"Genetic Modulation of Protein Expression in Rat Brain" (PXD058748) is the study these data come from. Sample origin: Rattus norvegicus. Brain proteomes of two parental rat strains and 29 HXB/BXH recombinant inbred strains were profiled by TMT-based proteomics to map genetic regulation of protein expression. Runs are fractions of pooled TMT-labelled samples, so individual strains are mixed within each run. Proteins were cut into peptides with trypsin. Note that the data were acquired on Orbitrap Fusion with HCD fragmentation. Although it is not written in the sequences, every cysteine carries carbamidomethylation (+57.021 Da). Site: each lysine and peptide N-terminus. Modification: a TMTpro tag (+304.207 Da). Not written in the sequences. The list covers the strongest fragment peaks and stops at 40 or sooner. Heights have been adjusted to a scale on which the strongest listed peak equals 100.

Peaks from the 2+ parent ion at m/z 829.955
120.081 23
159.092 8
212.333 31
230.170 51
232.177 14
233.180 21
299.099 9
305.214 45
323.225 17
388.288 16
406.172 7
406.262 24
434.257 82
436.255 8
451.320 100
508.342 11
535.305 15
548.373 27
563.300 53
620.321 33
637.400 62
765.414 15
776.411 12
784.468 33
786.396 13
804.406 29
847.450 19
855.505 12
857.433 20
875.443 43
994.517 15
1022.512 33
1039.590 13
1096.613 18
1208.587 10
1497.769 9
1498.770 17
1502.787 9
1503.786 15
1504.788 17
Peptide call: EEGPSAFWK (very high)
Intensity explained: 71%
Bond coverage: 7 of 8
Taxon: Rattus norvegicus
Measured neutral mass: 1657.895 Da
Stretches of unproven order: P4-S5
Fragment annotation:
  120.081 immonium F
  159.092 immonium W
  305.214 intact tag
  406.262 a(1)
  434.257 b(1)
  451.320 y(1)
  535.305 a(2)
  563.300 b(2)
  620.321 b(3)
  637.400 y(2)
  776.411 a(5)
  784.468 y(3)
  786.396 b(5)-H2O
  804.406 b(5)
  847.450 a(6)
  855.505 y(4)
  857.433 b(6)-H2O
  875.443 b(6)
  994.517 a(7)
  1022.512 b(7)
  1039.590 y(6)
  1096.613 y(7)
  1208.587 b(8)